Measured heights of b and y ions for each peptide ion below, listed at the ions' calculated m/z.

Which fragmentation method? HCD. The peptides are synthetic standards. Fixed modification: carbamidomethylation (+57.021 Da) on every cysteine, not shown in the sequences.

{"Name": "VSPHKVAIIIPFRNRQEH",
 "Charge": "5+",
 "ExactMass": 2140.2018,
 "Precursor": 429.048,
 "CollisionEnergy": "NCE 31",
 "mz": [156.077, 187.108, 285.119, 361.853, 399.548, 474.937, 493.749, 542.276, 574.337, 598.818, 620.023, 652.374, 655.360, 711.902, 719.420, 747.420, 796.955, 861.002],
 "height": [35, 9, 1, 7, 3, 1, 1, 100, 6, 39, 6, 1, 50, 8, 1, 10, 6, 2],
 "assignment": ["y1", "b2", "y2", "y8(3+)", "y9(3+)", "y11(3+)", "y7(2+)", "y8(2+)", "y14(3+)", "y9(2+)", "y15(3+)", "y16(3+)", "y10(2+)", "y11(2+)", "b7", "y12(2+)", "y13(2+)", "y14(2+)"]}

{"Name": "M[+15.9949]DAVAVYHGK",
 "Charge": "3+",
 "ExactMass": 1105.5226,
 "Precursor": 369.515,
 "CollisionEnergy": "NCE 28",
 "mz": [147.113, 171.100, 204.134, 252.632, 263.070, 302.166, 334.107, 337.685, 341.193, 387.219, 422.737, 433.175, 480.251, 504.257, 603.325, 674.362, 773.430],
 "height": [3, 10, 26, 24, 25, 23, 21, 53, 72, 13, 5, 13, 2, 100, 41, 77, 11],
 "assignment": ["y1", "y3(2+)", "y2", "y4(2+)", "b2", "y5(2+)", "b3", "y6(2+)", "y3", "y7(2+)", "y8(2+)", "b4", "y9(2+)", "y4", "y5", "y6", "y7"]}

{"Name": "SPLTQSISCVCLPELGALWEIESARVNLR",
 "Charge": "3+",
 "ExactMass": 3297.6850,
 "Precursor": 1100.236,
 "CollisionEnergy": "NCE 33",
 "mz": [175.119, 185.092, 288.203, 298.176, 399.224, 527.282, 614.314, 863.984, 977.031, 1113.589, 1163.123, 1243.138, 1286.654, 1343.196, 1386.712, 1501.265],
 "height": [42, 22, 12, 19, 14, 14, 10, 11, 34, 39, 18, 17, 100, 25, 35, 16],
 "assignment": ["y1", "b2", "y2", "b3", "b4", "b5", "b6", "y15(2+)", "y17(2+)", "y19(2+)", "y20(2+)", "y21(2+)", "y22(2+)", "y23(2+)", "y24(2+)", "y26(2+)"]}

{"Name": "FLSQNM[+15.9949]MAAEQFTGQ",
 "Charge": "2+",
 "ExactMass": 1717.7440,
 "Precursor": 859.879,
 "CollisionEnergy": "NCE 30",
 "mz": [147.076, 204.098, 261.160, 305.146, 452.214, 580.273, 737.329, 851.389, 868.369, 939.406, 1010.443, 1139.486, 1267.545],
 "height": [100, 72, 17, 42, 26, 10, 12, 8, 10, 13, 11, 10, 7],
 "assignment": ["y1", "y2", "b2", "y3", "y4", "y5", "b6", "y8", "b7", "b8", "b9", "b10", "b11"]}

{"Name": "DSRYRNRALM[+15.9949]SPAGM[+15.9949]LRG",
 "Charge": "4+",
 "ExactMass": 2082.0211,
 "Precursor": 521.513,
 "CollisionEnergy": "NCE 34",
 "mz": [203.066, 232.140, 275.144, 316.830, 339.670, 340.509, 345.224, 359.189, 378.204, 427.216, 456.226, 469.239, 488.577, 492.260, 510.260, 512.256, 521.273, 531.263, 549.281, 566.802, 580.275, 617.970, 620.318, 640.320, 717.371],
 "height": [2, 4, 2, 3, 5, 3, 15, 25, 4, 20, 25, 5, 9, 11, 11, 25, 100, 16, 43, 6, 8, 4, 25, 7, 18],
 "assignment": ["b2", "y2", "y5(2+)", "b7(3+)", "b5(2+)", "b8(3+)", "y3", "y7(2+)", "b9(3+)", "b10(3+)", "b11(3+)", "y13(3+)", "b12(3+)", "y4", "b8(2+)", "b13(3+)", "y14(3+)", "b14(3+)", "y5", "b9(2+)", "b15(3+)", "b16(3+)", "y6", "b10(2+)", "y7"]}

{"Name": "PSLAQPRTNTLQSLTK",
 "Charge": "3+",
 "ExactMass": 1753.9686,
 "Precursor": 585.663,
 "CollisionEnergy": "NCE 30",
 "mz": [147.113, 185.092, 248.160, 298.176, 361.245, 369.213, 448.277, 497.272, 533.786, 576.335, 581.333, 590.328, 629.859, 654.357, 693.889, 697.873, 729.407, 754.415, 785.949, 804.939, 829.465, 1005.557, 1179.648, 1258.711],
 "height": [5, 16, 9, 5, 1, 4, 4, 3, 2, 2, 1, 2, 23, 3, 14, 4, 42, 1, 51, 1, 100, 1, 1, 1],
 "assignment": ["y1", "b2", "y2", "b3", "y3", "b4", "y4", "b5", "b10(2+)", "y5", "y10(2+)", "b11(2+)", "y11(2+)", "b12(2+)", "y12(2+)", "b13(2+)", "y13(2+)", "b14(2+)", "y14(2+)", "b15(2+)", "y15(2+)", "y9", "b11", "y11"]}

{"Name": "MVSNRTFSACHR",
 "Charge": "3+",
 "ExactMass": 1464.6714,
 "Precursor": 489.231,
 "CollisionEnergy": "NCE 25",
 "mz": [175.119, 231.116, 236.608, 272.126, 312.178, 315.642, 318.148, 462.224, 472.209, 517.751, 543.246, 574.773, 618.289, 630.278, 667.823, 689.340, 777.346],
 "height": [2, 7, 1, 1, 1, 1, 1, 1, 1, 1, 2, 3, 100, 3, 40, 1, 1],
 "assignment": ["y1", "b2", "y3(2+)", "y4(2+)", "y2", "y5(2+)", "b3", "b8(2+)", "y3", "y8(2+)", "y4", "y9(2+)", "y10(2+)", "y5", "y11(2+)", "b6", "y6"]}

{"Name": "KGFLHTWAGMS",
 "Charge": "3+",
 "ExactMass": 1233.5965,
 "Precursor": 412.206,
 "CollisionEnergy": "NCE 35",
 "mz": [106.050, 186.124, 237.090, 292.171, 333.192, 342.695, 435.735, 471.253, 499.764, 565.284, 583.335, 684.383, 998.521],
 "height": [100, 3, 4, 4, 2, 9, 11, 9, 13, 2, 9, 13, 9],
 "assignment": ["y1", "b2", "y2", "b5(2+)", "b3", "b6(2+)", "b7(2+)", "b8(2+)", "b9(2+)", "b10(2+)", "b5", "b6", "b9"]}

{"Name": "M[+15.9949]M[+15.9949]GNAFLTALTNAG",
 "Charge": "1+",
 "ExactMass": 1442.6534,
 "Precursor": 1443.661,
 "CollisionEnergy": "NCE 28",
 "mz": [295.078, 466.142, 537.180, 684.248, 760.420, 797.332, 898.380, 969.417, 1082.501, 1183.549, 1297.592, 1368.629],
 "height": [13, 24, 67, 67, 19, 100, 55, 97, 93, 45, 45, 83],
 "assignment": ["b2", "b4", "b5", "b6", "y8", "b7", "b8", "b9", "b10", "b11", "b12", "b13"]}

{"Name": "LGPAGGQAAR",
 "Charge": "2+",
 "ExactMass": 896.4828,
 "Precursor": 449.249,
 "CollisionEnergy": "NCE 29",
 "mz": [171.113, 175.119, 246.156, 268.166, 315.670, 317.193, 339.203, 364.196, 392.707, 396.224, 445.252, 502.273, 559.295, 581.304, 630.332, 727.385, 784.406],
 "height": [3, 2, 1, 3, 1, 1, 2, 100, 26, 1, 1, 6, 27, 1, 15, 5, 8],
 "assignment": ["b2", "y1", "y2", "b3", "y7(2+)", "y3", "b4", "y8(2+)", "y9(2+)", "b5", "y4", "y5", "y6", "b7", "y7", "y8", "y9"]}

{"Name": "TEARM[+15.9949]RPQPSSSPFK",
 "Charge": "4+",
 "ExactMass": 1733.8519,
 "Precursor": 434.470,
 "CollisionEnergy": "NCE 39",
 "mz": [147.113, 196.121, 231.098, 239.637, 286.813, 294.181, 329.499, 375.195, 381.190, 391.234, 458.236, 478.266, 493.745, 502.261, 545.275, 565.298, 565.801, 585.788, 629.304, 652.330, 749.383, 877.441],
 "height": [96, 24, 24, 2, 2, 76, 9, 3, 6, 100, 6, 19, 96, 3, 13, 28, 6, 7, 6, 13, 6, 3],
 "assignment": ["y1", "y3(2+)", "b2", "y4(2+)", "b7(3+)", "y2", "b8(3+)", "y7(2+)", "b6(2+)", "y3", "b4", "y4", "b8(2+)", "y13(3+)", "y14(3+)", "y5", "y10(2+)", "b10(2+)", "b11(2+)", "y6", "y7", "y8"]}